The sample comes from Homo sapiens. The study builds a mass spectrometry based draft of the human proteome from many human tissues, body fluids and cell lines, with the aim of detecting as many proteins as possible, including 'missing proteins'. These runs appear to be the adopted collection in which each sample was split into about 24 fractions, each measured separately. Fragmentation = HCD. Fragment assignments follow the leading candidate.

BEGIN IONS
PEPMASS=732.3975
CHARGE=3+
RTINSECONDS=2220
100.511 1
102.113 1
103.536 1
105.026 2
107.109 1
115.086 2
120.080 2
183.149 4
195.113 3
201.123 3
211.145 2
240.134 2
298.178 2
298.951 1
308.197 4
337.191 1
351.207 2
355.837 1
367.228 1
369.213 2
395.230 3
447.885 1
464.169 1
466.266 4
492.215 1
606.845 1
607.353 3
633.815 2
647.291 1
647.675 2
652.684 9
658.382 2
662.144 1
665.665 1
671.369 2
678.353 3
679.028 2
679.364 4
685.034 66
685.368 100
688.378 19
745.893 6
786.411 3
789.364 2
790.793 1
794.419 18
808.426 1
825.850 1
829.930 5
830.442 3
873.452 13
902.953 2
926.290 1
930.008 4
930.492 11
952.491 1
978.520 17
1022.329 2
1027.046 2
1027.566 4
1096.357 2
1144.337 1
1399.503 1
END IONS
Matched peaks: 115.086 = a2; 240.134 = b3; 298.178 = int PLS; 308.197 = int PPL; 337.191 = b4; 369.213 = int PLSA; 395.230 = int PPLS; 466.266 = int PPLSA; 606.845 = y10++; 652.684 = y17+++; 685.034 = y18+++; 685.368 = y18+++ 13C; 688.378 = y11++; 745.893 = y12++; 794.419 = y13++; 829.930 = y14++; 873.452 = y15++; 978.520 = y17++; 1027.046 = y18++
Suggested sequence: AAPPLSAPN[+0.9840]YPTISRPLIC[+57.0215]R
Confidence: 0.90
Formula: C98H159N27O28S; Explained intensity: 74%; Bonds covered: 9 of 19; Source protein: Fibulin-5 (FBLN5, Q9UBX5); Position in protein: 95-114; Measured neutral mass: 2194.171 Da